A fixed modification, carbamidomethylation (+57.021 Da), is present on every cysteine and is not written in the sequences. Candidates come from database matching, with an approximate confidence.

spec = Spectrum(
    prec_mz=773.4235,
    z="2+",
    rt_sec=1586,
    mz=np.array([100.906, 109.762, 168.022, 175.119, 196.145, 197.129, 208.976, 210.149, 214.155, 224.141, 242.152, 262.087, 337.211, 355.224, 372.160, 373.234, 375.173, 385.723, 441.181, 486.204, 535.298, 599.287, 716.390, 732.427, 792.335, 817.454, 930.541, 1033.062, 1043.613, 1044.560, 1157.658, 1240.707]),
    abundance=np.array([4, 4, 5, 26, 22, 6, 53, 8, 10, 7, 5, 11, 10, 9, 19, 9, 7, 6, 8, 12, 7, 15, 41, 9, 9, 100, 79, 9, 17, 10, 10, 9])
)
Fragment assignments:
| m/z | ion |
|---|---|
| 175.119 | y1 |
| 817.454 | y7 |
| 930.541 | y8 |
| 1043.613 | y9 |
| 1157.658 | y10 |
| 242.152 | b2 |
| 1240.707 | y11-CH4SO |
| 224.141 | b2-H2O |
| 372.160 | b3-NH3 |
| 486.204 | b4-NH3 |
| 599.287 | b5-NH3 |
| 214.155 | a2 |
| 262.087 | internal M(ox)N |
| 375.173 | internal LM(ox)N |
Peptide call: QLM(ox)NLITQSQVVR (secure)
Modifications: oxidation on M3 | Error: -1.3 ppm | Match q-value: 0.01 | Taxon: Acanthamoeba castellanii

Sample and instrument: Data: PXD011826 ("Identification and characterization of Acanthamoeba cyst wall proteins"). This one is from Acanthamoeba castellanii str. Neff. Digestion of the proteins employed trypsin.